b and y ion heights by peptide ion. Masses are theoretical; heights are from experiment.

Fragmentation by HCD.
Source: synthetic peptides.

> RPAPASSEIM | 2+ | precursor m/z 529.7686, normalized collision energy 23
150.058 303 y1
254.161 34 b2
263.142 200 y2
325.198 24 b3
398.701 240 b8(2+)
455.243 249 b9(2+)
580.320 44 b6
667.352 39 b7
734.339 20 y7
796.395 999 b8
805.376 28 y8
909.479 474 b9

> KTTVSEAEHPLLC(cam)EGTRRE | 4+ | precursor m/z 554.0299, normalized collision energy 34
148.060 167 y1
230.150 42 b2
304.162 12 y2
309.670 100 y5(2+)
331.198 5 b3
374.191 5 y6(2+)
410.880 132 y10(3+)
430.266 11 b4
454.206 23 y7(2+)
456.566 80 y11(3+)
492.243 48 b9(2+)
499.581 8 y12(3+)
510.748 86 y8(2+)
523.260 40 y13(3+)
540.770 19 b10(2+)
566.274 21 y14(3+)
567.290 99 y9(2+)
595.285 200 y15(3+)
597.312 10 b11(2+)
615.817 999 y10(2+)
618.332 21 y5
628.307 100 y16(3+)
646.341 19 b6
653.854 13 b12(2+)
661.990 57 y17(3+)
684.346 219 y11(2+)
695.672 65 y18(3+)
717.378 19 b7
747.374 7 y6
748.867 95 y12(2+)
784.386 171 y13(2+)
846.420 68 b8
848.907 92 y14(2+)
877.425 11 b16(2+)
892.423 451 y15(2+)
941.957 118 y16(2+)
983.479 19 b9
992.481 11 y17(2+)

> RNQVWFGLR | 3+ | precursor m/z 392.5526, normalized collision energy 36
175.119 441 y1
200.109 96 b3(2+)
246.650 8 y4(2+)
271.151 316 b2
342.682 24 b5(2+)
345.224 450 y3
399.210 999 b3
453.253 143 y7(2+)
492.293 759 y4
498.278 376 b4
678.372 380 y5
684.358 55 b5
777.441 9 y6

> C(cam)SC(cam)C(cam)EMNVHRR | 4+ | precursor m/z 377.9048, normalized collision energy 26
175.119 180 y1
234.643 41 y3(2+)
248.070 87 b2
284.177 82 y4(2+)
341.199 550 y5(2+)
406.719 999 y6(2+)
408.101 224 b3
471.240 365 y7(2+)
551.256 27 y8(2+)
568.131 100 b4
697.174 24 b5

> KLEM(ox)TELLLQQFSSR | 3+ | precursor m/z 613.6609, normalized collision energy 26
175.119 27 y1
262.151 91 y2
312.659 41 y5(2+)
349.183 301 y3
374.681 26 b6(2+)
376.688 132 y6(2+)
431.223 119 b7(2+)
433.230 164 y7(2+)
487.765 111 b8(2+)
496.251 636 y4
544.307 95 b9(2+)
624.310 897 y5
672.366 99 b11(2+)
748.355 267 b6
752.369 999 y6
861.439 789 b7
865.453 428 y7
974.523 980 b8
978.537 68 y8
1087.607 253 b9
1215.665 41 b10

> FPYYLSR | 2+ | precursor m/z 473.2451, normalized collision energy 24
175.119 11 y1
245.128 108 b2
262.151 23 y2
269.653 1 y4(2+)
351.184 35 y5(2+)
375.235 78 y3
399.711 999 y6(2+)
408.192 28 b3
538.298 198 y4
571.255 8 b4
684.339 5 b5
701.362 353 y5
771.371 1 b6
798.414 141 y6

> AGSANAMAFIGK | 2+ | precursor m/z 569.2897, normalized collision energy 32
129.066 180 b2
147.113 508 y1
204.134 928 y2
216.098 357 b3
317.218 686 y3
464.287 424 y4
535.324 528 y5
666.364 999 y6
737.401 671 y7
851.444 767 y8
922.482 333 y9